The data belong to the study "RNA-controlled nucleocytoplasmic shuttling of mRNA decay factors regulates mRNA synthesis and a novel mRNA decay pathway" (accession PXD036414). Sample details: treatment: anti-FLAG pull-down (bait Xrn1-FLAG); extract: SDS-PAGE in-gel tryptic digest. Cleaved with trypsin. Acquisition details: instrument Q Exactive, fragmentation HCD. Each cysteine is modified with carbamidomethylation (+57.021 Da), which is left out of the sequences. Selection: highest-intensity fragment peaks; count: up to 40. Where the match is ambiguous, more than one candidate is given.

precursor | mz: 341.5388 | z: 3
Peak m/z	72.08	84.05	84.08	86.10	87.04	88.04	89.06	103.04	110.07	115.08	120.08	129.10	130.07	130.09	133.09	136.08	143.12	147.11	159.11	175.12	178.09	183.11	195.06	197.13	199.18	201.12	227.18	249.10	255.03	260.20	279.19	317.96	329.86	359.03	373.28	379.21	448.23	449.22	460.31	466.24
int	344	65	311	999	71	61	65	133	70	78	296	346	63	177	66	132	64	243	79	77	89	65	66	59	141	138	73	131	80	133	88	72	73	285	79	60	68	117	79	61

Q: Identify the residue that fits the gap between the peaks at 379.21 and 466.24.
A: With a residue mass of 87.03, serine (S) matches the gap of 87.03.

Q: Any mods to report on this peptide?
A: No, none.

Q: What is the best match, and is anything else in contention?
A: QHLSPSLIK
Estimated confidence: high, 99%

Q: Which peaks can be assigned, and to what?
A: 84.05 [Imm-Q-NH3] | 84.08 [Imm-K-NH3] | 86.10 [Imm-L/I] | 110.07 [Imm-H] | 129.10 [y1-H2O] | 130.09 [y1-NH3] | 147.11 [y1] | 183.11 [int(LS-H2O)] | 199.18 [int(LI-CO)] | 201.12 [int(LS)] | 227.18 [int(LI)] | 249.10 [b2-NH3] | 260.20 [y2] | 279.19 [y5²⁺] | 373.28 [y3] | 379.21 [b3] | 448.23 [b4-H2O] | 449.22 [b4-NH3] | 460.31 [y4] | 466.24 [b4]

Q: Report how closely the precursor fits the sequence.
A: The calculated m/z comes out at 341.5380, for an error of +2.5 ppm.